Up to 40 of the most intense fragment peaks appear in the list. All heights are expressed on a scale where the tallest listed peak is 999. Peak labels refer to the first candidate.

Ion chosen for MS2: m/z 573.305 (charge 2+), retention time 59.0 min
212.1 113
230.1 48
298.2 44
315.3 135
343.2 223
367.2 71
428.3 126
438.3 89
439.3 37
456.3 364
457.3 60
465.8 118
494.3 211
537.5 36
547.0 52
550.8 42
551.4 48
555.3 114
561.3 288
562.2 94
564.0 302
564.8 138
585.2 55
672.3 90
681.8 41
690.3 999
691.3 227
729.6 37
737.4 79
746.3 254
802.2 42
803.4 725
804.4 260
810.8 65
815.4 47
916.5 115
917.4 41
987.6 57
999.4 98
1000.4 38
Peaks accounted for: 561.3 y(5), 690.3 y(6), 803.4 y(7), 916.5 y(8), 987.6 y(9), 494.3 y(9)++, 230.1 b(3), 343.2 b(4), 456.3 b(5), 585.2 b(6), 815.4 b(8), 999.4 b(10), 212.1 b(3)-H2O, 438.3 b(5)-H2O, 315.3 a(4), 428.3 y(4)-H2O or a(5), 672.3 y(6)-H2O or a(7), 564.0 prec-H2O++, 457.3 b(5) isotope, 562.2 y(5) isotope, 691.3 y(6) isotope, 804.4 y(7) isotope, 917.4 y(8) isotope, 1000.4 b(10) isotope
Peptide call: ASALIEN[+0.9840]DLAK (prob. 95%)
PTMs: deamidation on N7
Molecular formula: C49H84N12O19
Monoisotopic mass: 1144.5976 Da
Intensity explained: 80%
Backbone bonds with an ion: 7 of 10
Precursor neutral mass: 1144.595 Da
Stretches of unproven order: A1-S2, N7-D8, L9-A10

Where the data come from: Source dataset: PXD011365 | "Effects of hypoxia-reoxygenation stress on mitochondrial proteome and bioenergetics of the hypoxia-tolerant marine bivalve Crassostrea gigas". Material from Magallana gigas was analysed. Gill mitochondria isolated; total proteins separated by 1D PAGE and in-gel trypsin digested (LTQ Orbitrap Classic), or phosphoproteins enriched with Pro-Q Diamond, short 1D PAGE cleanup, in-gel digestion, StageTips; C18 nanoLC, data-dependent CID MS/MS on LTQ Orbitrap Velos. Recorded for this sample: material: gill mitochondria; extract: phosphoprotein-enriched mitochondrial proteins. Digestion was done with trypsin. Dissociation method: CID. Fragment tolerance: 0.5 m/z.